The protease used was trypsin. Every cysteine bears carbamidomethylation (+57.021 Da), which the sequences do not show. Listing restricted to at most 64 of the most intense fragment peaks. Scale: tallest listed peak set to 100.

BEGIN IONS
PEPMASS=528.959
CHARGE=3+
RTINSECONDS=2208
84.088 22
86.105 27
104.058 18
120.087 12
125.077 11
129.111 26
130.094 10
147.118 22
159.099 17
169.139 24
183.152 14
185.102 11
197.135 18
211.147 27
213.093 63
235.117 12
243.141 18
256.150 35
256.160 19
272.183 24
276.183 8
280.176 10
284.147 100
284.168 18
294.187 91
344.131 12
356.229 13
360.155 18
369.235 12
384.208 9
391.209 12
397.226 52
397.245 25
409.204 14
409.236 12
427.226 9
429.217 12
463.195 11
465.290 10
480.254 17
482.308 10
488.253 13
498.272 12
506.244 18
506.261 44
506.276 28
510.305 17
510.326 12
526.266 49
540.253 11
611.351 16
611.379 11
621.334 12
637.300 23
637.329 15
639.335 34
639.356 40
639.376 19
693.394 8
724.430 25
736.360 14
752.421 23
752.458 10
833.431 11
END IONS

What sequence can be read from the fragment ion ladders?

The neutral mass calculated from the precursor m/z 528.959 and charge 3+ is 1583.855 Da.

y ions in order from the C-terminus, measured from water plus a proton (19.018):
y2 294.187: +275.169 = a gap, perhaps F + K
y3 409.204: +115.017 = D
y4 506.261: +97.057 = P
y5 637.300: +131.039 = M
y6 736.360: +99.060 = V
y7 833.431: +97.071 = P
The last y ion falls 751.43 short of MH+, which corresponds to unidentified residues

b ladder (N-terminus first), start = proton (1.007):
b2 211.147: +210.140 = a gap, perhaps L/I + P
b3 397.226: +186.079 = W
b4 510.305: +113.079 = L/I
b5 639.356: +129.051 = E
b6 752.421: +113.065 = L/I

These steps get as far as <210.140>WLELPVMPD<275.169>, leaving the gaps open. I and L are not distinguished.

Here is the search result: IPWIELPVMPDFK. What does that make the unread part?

The gap of 210.140 is IP, calculated 210.137.
The gap of 275.169 is FK, calculated 275.163.
The peptide's calculated mass is 1583.842 Da.

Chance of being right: 99%
Matched peaks: 183.152 (a2) | 211.147 (b2) | 294.187 (y2) | 360.155 (internal-PDF) | 369.235 (a3) | 397.226 (b3) | 409.204 (y3) | 488.253 (y4-H2O) | 506.261 (y4) | 510.305 (b4) | 526.266 (internal-PWIE) | 611.351 (a5) | 621.334 (b5-H2O) | 637.300 (y5) | 639.356 (b5) | 736.360 (y6) | 752.421 (b6) | 833.431 (y7)